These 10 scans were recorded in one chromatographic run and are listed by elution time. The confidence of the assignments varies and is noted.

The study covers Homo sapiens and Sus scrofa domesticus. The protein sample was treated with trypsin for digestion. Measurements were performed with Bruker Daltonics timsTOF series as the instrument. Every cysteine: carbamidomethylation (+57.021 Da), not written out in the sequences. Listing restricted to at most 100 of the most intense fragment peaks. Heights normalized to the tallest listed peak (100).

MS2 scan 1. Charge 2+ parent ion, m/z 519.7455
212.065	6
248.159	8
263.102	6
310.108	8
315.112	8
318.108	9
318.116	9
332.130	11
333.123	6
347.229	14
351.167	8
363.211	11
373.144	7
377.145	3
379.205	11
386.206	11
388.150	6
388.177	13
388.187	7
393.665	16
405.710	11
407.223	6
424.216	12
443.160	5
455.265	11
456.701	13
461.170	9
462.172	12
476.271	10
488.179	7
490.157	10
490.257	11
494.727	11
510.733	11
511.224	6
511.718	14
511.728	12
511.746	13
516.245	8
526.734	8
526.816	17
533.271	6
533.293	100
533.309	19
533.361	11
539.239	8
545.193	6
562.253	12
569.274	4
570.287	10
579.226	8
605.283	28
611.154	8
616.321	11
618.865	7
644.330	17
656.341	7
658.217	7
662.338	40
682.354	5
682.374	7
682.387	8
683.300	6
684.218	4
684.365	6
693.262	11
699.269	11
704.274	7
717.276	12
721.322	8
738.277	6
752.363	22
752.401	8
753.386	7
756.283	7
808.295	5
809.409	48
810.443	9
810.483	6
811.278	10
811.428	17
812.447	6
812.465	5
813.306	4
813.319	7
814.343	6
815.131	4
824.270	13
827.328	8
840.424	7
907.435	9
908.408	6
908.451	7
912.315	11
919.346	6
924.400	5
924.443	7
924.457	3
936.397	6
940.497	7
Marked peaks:
248.16: y2 +TK
347.23: y3 +V
476.27: y4 +E
533.29: y5 +G
662.34: y6 +E
809.41: y7 +F
924.44: y8 +D
377.15: b3 +NDF
644.33: y6-H2O
212.07: b2-H2O
488.18: b4-H2O
545.19: b5-H2O
510.73: prec-H2O^2+
511.22: prec-NH3^2+
Call: NDFEGEVTK
Confidence: 99%
Competing matches: -
Mods: none
Error: +9.5 ppm

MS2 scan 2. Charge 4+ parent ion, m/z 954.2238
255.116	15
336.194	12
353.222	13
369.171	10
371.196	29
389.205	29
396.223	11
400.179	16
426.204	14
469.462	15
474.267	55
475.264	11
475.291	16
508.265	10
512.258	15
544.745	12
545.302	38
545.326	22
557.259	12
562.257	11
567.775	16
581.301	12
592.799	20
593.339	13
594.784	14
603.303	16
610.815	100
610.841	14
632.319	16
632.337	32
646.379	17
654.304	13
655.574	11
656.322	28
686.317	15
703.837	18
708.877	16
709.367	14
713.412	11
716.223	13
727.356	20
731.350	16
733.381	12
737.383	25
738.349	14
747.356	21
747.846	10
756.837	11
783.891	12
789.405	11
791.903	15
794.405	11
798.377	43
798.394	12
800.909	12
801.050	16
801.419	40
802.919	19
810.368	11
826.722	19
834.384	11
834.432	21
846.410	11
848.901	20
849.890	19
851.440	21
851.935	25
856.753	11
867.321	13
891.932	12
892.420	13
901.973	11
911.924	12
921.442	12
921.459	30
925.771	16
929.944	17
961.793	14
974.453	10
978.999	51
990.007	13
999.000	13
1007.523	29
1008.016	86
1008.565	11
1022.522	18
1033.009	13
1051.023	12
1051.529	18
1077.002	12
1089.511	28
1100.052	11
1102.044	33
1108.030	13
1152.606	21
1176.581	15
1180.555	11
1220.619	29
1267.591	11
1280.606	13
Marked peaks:
474.27: y4
545.30: y5 +A
632.34: y6 +S
733.38: y7 +T
834.43: y8 +T
921.46: y9 +S
1022.52: y10 +T
1220.62: y12 +PT
610.82: y12^2+
708.88: y14^2+ +PV
800.91: y16^2+ +PS
851.44: y17^2+ +T
901.97: y18^2+ +T
979.00: y20^2+ +PG
1007.52: y21^2+ +G
1051.02: y22^2+ +S
389.21: b4
791.90: y16-H2O^2+
999.00: y21-NH3^2+
371.20: b4-H2O
656.32: b7-H2O
851.94: y17^2+ M+1
1051.53: y22^2+ M+1
Call: TTSVPTSSTTSTATTSTTSGPGTTPSPVPTTSTTSAPTTR
Confidence: 90%
Competing matches: -
Mods: none
Error: +9.8 ppm
Protein: Mucin-5AC (MUC5AC, P98088)

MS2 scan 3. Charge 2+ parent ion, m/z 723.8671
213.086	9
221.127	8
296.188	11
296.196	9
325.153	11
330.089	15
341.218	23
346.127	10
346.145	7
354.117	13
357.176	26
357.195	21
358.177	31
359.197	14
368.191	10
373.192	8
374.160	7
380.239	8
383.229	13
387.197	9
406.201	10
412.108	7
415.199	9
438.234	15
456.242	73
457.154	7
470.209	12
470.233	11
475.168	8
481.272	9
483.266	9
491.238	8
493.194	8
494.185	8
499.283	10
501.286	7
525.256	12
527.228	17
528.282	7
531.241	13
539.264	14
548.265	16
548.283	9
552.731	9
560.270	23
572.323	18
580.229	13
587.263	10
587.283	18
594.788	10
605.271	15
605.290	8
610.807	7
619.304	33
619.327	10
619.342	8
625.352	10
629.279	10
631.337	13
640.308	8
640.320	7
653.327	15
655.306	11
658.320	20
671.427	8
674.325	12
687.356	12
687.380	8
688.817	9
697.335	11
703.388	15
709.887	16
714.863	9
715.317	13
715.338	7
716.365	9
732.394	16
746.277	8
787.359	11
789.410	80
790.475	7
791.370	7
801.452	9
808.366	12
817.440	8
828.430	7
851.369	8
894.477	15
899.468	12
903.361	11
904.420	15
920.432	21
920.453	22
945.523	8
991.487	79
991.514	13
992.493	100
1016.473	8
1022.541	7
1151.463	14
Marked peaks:
491.24: y5
548.27: y6 +G
619.30: y7 +A
732.39: y8 +I
789.41: y9 +G
920.45: y10 +M
991.49: y11 +A
357.18: b4
456.24: b5 +V
658.32: b7 +AM
715.34: b8 +G
828.43: b9 +I
899.47: b10 +A
531.24: y6-NH3
438.23: b5-H2O
640.31: b7-H2O
697.34: b8-H2O
714.86: prec-H2O^2+
341.22: IGVA internal
373.19: AMGI internal
Call: ADIGVAMGIAGSDAAK
Confidence: 99%
Competing matches: -
Mods: none
Error: +0.8 ppm

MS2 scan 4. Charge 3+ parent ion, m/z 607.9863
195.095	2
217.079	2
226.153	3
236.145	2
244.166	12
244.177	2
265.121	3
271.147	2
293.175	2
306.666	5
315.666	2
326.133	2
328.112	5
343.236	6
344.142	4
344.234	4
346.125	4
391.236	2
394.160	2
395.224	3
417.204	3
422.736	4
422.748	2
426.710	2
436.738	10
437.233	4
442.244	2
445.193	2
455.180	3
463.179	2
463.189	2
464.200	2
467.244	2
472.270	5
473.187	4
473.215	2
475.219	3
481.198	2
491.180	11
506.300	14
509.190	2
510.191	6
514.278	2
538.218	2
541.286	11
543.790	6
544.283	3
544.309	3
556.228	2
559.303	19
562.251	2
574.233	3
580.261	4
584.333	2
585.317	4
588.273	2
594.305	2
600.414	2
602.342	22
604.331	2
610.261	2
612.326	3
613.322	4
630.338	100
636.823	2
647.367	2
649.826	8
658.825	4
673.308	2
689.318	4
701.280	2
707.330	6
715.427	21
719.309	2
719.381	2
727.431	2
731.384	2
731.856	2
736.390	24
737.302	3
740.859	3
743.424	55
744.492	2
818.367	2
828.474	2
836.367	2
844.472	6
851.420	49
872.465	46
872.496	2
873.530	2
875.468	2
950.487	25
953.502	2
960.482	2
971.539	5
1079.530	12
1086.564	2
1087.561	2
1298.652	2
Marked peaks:
743.42: y7
872.47: y8 +E
436.74: y8^2+
950.49: b8
1079.53: b9 +E
467.24: b8-NH3^2+
Call: LTHQEDILEGQALAQR
Confidence: 35%
Competing matches: -

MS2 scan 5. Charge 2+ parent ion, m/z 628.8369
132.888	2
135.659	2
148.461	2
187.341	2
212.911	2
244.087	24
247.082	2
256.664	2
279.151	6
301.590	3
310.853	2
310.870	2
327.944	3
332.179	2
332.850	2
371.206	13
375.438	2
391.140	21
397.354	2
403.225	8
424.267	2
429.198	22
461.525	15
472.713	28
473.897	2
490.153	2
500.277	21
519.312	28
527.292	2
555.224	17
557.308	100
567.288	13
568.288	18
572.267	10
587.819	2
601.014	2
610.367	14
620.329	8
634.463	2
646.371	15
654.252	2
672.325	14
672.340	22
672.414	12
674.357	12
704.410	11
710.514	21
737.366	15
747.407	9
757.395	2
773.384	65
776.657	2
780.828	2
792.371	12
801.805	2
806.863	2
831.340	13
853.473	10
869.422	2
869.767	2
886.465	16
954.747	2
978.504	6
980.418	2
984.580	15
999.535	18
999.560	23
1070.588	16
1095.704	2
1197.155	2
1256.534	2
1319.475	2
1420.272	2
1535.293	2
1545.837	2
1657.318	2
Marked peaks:
403.23: y3 +DIR
557.31: y5 +PG
279.15: y5^2+
672.33: y6 +D
773.38: y7 +T
886.47: y8 +L
999.54: y9 +L
500.28: y9^2+
1070.59: y10 +A
371.21: b3 +WAL
869.42: y8-NH3
527.29: y10-NH3^2+
620.33: prec-NH3^2+
Call: WALLTDPGDIR
Confidence: 99%
Competing matches: -
Mods: none
Error: +2.5 ppm
Protein: Fer-1-like protein 6 (FER1L6, Q2WGJ9)

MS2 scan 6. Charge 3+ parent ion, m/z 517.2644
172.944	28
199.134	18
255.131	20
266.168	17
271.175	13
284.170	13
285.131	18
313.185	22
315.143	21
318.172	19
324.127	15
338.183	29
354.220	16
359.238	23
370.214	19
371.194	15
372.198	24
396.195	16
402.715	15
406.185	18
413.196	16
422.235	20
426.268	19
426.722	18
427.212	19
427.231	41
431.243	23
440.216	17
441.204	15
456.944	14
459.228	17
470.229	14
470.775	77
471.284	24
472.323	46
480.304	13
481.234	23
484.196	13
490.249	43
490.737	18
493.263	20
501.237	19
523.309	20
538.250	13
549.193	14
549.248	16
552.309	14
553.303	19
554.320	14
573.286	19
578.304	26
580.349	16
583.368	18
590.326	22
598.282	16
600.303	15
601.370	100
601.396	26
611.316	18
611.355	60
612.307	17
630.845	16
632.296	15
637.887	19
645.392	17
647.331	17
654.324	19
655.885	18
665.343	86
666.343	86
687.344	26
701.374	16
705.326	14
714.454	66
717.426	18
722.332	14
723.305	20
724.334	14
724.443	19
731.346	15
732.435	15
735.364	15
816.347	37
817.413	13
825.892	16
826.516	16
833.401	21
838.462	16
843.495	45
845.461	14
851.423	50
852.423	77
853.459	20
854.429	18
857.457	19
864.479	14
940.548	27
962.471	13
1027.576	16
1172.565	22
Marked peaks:
284.17: y2 +HK
431.24: y3 +F
578.30: y4 +F
665.34: y5 +S
851.42: y6 +W
490.25: y7^2+ +Q
371.19: b3 +EQL
647.33: y5-H2O
833.40: y6-H2O
962.47: y7-NH3
481.23: y7-H2O^2+
440.22: b4-H2O
441.20: b4-NH3
553.30: b5-H2O
Call: EQLSIQWSFFHK
Confidence: 98%
Competing matches: -
Mods: none
Error: -0.7 ppm
Protein: V-set and immunoglobulin domain-containing protein 1 (VSIG1, Q86XK7)

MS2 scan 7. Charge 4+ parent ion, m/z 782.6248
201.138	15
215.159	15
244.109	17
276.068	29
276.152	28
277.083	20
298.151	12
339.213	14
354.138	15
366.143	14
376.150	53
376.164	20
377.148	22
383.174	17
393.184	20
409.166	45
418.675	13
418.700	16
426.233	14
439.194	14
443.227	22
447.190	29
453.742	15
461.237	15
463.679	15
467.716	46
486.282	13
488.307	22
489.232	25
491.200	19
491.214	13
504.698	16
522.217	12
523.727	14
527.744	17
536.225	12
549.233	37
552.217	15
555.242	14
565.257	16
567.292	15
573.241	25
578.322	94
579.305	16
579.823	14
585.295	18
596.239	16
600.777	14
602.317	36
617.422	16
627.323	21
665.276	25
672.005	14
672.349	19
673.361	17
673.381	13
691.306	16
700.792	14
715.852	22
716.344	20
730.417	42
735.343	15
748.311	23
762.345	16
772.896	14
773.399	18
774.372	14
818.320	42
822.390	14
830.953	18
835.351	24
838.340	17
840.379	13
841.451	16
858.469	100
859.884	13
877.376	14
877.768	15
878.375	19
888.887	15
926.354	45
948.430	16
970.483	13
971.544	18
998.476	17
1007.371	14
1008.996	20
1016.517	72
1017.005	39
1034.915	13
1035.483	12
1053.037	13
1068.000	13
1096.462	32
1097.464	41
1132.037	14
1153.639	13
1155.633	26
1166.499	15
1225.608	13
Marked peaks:
276.15: y2 +EK
488.31: y4 +IV
730.42: y6 +NQ
858.47: y7 +Q
971.54: y8 +I
486.28: y8^2+
1155.63: y10 +PS
578.32: y10^2+
715.85: y12^2+ +CD
1016.52: y17^2+
665.28: b6
926.35: b8 +TC
1096.46: b10 +VA
841.45: y7-NH3
627.32: y11-NH3^2+
748.31: b7-H2O
376.15: PDY internal
426.23: PSIQ internal
443.23: SIQN internal
447.19: APDY internal
489.23: PDYI internal
602.32: PDYIL internal
762.35: PDYILC internal
1097.46: b10 M+1
Call: FMNSGQTCVAPDYILCDPSIQNQIVEK
Confidence: 90%
Competing matches: -
Mods: only the fixed ones
Error: +7.7 ppm
Protein: Aldehyde dehydrogenase, dimeric NADP-preferring (ALDH3A1, P30838)

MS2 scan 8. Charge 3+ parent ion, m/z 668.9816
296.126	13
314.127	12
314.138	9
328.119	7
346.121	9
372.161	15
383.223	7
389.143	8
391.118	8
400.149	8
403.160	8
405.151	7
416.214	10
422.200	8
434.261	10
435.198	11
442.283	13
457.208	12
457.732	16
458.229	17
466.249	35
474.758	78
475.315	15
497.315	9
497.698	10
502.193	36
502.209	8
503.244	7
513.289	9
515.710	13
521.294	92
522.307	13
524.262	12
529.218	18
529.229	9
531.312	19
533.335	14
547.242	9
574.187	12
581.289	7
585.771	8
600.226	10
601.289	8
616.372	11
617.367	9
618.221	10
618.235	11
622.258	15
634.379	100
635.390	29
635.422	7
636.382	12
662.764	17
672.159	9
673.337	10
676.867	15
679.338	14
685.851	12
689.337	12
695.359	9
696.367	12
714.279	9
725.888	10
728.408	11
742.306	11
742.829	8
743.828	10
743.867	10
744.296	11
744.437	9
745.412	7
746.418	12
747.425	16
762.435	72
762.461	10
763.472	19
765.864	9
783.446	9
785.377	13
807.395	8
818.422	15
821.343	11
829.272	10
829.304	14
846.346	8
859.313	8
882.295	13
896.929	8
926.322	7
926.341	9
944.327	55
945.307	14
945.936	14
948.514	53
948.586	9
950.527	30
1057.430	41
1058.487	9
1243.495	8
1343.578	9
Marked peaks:
434.26: y4
521.29: y5 +S
634.38: y6 +L
762.44: y7 +Q
948.51: y8 +W
474.76: y8^2+
531.31: y9^2+ +I
896.93: y16^2+
314.14: b3 +DPT
502.19: b5 +GM
714.28: b7 +DP
829.30: b8 +D
944.33: b9 +D
1057.43: b10 +I
1243.50: b11 +W
616.37: y6-H2O
744.44: y7-H2O
745.41: y7-NH3
466.25: y8-NH3^2+
522.31: y9-H2O^2+
685.85: y12-H2O^2+
743.87: y13-NH3^2+
296.13: b3-H2O
926.32: b9-H2O
416.21: QLSS internal
Call: DPTGMDPDDIWQLSSSLK
Confidence: 99%
Competing matches: -
Mods: none
Error: +4.2 ppm

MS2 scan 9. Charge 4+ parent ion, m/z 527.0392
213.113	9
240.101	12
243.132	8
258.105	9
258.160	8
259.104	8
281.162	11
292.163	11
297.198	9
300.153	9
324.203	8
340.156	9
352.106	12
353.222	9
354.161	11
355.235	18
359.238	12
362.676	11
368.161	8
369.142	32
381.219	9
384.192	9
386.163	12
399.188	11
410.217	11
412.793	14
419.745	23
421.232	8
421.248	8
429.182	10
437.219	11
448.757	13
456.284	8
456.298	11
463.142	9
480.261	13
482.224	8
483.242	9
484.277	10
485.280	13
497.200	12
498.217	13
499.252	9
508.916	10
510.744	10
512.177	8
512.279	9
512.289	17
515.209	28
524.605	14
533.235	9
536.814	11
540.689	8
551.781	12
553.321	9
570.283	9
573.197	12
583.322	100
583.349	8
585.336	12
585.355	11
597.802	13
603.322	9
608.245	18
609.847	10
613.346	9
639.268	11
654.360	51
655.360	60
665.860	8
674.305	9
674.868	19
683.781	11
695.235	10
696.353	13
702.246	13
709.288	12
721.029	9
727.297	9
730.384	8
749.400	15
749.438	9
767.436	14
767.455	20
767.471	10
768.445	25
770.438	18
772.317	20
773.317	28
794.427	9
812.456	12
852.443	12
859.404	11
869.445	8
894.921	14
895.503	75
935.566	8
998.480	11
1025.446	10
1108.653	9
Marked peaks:
512.28: y4
583.32: y5 +A
292.16: y5^2+
654.36: y6 +A
767.44: y7 +L
419.75: y8^2+ +A
895.50: y9 +G
355.24: b3 +LIQ
484.28: b4 +E
869.45: b7 +QEQ
998.48: b8 +E
749.44: y7-H2O
609.85: y12-H2O^2+
456.28: a4
437.22: ADLH internal
499.25: IQEQ internal
515.21: QEQE internal
Call: LIQEQEQELVGALAADLHK
Confidence: 99%
Competing matches: -
Mods: none
Error: +5.3 ppm
Protein: Aldehyde dehydrogenase, dimeric NADP-preferring (ALDH3A1, P30838)

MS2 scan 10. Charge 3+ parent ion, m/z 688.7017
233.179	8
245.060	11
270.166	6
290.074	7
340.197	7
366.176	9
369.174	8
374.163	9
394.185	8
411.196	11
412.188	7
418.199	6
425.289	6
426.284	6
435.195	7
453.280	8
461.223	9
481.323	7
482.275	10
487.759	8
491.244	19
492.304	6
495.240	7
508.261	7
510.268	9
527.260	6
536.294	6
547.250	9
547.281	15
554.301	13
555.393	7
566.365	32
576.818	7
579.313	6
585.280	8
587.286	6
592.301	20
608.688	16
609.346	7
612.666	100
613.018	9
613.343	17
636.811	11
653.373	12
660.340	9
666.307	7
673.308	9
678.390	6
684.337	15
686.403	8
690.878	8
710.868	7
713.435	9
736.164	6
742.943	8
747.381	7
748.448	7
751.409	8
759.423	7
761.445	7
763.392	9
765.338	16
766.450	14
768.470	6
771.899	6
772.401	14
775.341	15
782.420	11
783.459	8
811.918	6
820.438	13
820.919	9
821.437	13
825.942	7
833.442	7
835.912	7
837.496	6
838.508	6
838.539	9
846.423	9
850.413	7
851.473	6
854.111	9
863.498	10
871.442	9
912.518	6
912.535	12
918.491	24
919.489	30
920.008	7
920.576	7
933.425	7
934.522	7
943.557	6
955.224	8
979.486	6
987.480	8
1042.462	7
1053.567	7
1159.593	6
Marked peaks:
554.30: y5
653.37: y6 +V
766.45: y7 +I
837.50: y8 +A
1053.57: y10 +SE
576.82: y11^2+ +V
690.88: y13^2+ +EV
820.44: y15^2+ +VC
918.49: y17^2+ +PV
684.34: b6
811.92: y15-NH3^2+
Call: EVPVVCEVVSEAIVHAAQK
Confidence: 90%
Competing matches: -
Mods: only the fixed ones
Error: +5.4 ppm
Protein: Rab15 effector protein (REP15, Q6BDI9)